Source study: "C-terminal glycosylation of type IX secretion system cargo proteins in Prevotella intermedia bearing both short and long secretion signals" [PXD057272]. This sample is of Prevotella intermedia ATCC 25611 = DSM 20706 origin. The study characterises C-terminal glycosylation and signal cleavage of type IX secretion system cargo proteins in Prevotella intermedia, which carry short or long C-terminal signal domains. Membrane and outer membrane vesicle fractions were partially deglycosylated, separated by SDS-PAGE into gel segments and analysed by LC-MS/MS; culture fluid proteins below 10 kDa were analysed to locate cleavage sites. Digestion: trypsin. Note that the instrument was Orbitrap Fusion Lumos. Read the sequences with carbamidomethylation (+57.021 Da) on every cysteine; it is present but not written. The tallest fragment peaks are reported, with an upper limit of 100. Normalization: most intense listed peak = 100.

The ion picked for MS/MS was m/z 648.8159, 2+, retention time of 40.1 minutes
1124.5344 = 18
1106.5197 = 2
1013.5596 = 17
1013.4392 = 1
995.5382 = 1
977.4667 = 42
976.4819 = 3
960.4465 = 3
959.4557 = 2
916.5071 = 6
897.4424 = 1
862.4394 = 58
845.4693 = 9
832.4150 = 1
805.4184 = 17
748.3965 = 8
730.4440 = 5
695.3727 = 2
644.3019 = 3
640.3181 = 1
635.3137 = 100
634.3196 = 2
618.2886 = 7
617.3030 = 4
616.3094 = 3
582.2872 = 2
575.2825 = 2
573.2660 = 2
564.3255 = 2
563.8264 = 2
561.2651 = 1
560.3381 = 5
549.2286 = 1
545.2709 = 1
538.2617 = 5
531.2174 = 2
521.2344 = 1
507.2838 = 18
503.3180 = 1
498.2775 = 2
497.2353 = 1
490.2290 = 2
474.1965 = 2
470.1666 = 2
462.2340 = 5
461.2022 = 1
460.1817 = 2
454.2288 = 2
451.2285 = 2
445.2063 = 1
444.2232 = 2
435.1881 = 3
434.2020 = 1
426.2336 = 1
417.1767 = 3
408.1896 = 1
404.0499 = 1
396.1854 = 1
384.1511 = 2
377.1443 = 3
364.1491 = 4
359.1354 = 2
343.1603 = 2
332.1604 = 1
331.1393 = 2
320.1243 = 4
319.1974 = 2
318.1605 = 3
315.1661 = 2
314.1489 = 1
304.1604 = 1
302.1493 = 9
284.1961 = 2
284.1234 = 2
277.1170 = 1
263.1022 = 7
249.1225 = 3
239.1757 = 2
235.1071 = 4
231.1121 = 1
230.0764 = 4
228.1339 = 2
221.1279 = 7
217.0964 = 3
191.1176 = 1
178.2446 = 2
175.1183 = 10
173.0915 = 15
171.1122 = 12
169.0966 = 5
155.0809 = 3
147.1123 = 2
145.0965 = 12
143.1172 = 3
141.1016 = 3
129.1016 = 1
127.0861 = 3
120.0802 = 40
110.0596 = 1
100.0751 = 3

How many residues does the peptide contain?
A total of 12 residues.

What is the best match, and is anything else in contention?
ATFN[Deamidated]GGLPSFER
Est. probability: 99%

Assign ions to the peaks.
120.08 -> imm(F) | 143.12 -> GL-28 internal | 145.10 -> a2 | 155.08 -> b2-18 | 171.11 -> GL internal | 173.09 -> b2 | 175.12 -> y1 | 217.10 -> SF-18 internal | 221.13 -> TF-28 internal | 228.13 -> GGL internal | 230.08 -> N[Deamidated]GG internal | 231.11 -> TF-18 internal | 235.11 -> SF internal | 249.12 -> TF internal | 263.10 -> FN[Deamidated] internal | 277.12 -> FE internal | 302.15 -> b3-18 | 304.16 -> y2 | 314.15 -> PSF-18 internal | 320.12 -> FN[Deamidated]G internal | 332.16 -> PSF internal | 343.16 -> N[Deamidated]GGL internal | 364.15 -> TFN[Deamidated] internal | 377.14 -> FN[Deamidated]GG internal | 417.18 -> b4-18 | 434.20 -> y3-17 | 435.19 -> b4 | 451.23 -> y3 | 461.20 -> PSFE internal | 474.20 -> b5-18 | 521.23 -> y4-17 | 531.22 -> b6-18 | 538.26 -> y4 | 549.23 -> b6 | 617.30 -> y5-18 | 618.29 -> y5-17 | 635.31 -> y5 | 644.30 -> b7-18 | 748.40 -> y6 | 805.42 -> y7 | 862.44 -> y8 | 959.46 -> y9-18 | 960.45 -> y9-17 | 977.47 -> y9 | 1106.52 -> y10-18 | 1124.53 -> y10

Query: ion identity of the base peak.
m/z 635.3137 is due to y5, that is, the last 5 residues (PSFER), charge 1+.

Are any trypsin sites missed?
There are none.

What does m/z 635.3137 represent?
The ion at m/z 635.3137 is y5, corresponding to the last 5 residues (PSFER), charge 1+.

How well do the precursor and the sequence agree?
m/z (calc) = 648.8146; error = +2.0 ppm.